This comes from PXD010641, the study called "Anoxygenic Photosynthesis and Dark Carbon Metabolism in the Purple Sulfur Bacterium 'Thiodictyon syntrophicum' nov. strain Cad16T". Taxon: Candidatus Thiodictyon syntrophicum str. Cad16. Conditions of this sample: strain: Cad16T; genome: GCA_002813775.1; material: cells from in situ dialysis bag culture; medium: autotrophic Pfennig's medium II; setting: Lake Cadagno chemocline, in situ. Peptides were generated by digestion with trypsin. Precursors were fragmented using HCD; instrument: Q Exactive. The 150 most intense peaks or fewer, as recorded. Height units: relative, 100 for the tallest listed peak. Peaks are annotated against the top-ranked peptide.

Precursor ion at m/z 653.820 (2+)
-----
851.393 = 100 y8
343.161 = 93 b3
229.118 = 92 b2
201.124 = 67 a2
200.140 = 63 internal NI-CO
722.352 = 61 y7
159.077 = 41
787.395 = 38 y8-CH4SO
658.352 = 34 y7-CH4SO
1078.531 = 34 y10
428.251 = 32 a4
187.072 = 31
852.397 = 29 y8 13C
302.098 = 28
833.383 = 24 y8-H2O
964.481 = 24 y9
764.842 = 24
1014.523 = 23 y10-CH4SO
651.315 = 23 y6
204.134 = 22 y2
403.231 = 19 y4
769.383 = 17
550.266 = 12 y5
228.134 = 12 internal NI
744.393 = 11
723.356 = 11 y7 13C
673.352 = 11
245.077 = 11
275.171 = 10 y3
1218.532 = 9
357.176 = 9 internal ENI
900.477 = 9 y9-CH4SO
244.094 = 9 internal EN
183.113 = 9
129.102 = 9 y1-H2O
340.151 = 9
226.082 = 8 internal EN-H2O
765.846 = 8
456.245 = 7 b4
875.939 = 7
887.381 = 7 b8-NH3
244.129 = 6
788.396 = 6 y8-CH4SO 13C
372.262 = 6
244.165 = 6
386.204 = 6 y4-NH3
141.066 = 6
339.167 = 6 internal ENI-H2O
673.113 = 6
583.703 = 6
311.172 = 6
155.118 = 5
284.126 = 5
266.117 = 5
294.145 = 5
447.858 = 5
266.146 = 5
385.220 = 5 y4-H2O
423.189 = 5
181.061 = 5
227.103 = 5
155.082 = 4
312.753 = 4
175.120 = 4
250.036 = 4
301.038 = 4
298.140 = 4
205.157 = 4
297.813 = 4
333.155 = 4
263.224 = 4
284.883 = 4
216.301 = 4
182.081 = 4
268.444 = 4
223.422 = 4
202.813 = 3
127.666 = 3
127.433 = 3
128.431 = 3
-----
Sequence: VENIEATM[Oxidation]QAGK (99%)
Mods: oxidation on M8
Formula: C53H91N15O21S
Theoretical neutral mass: 1305.6235 Da
Share of listed intensity explained: 71%
Bond coverage: 9 of 11
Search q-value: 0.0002
Observed mass: 1305.625 Da
Order not fixed by the main ion series: V1-E2, G11-K12
Looks chimeric with: DADEGPEGDEAEAGEDKPK (3+, m/z 653.61): 187.072 b2, 244.165 y2, 302.098 b3, 372.262 y3, 673.352 y6, 744.393 y7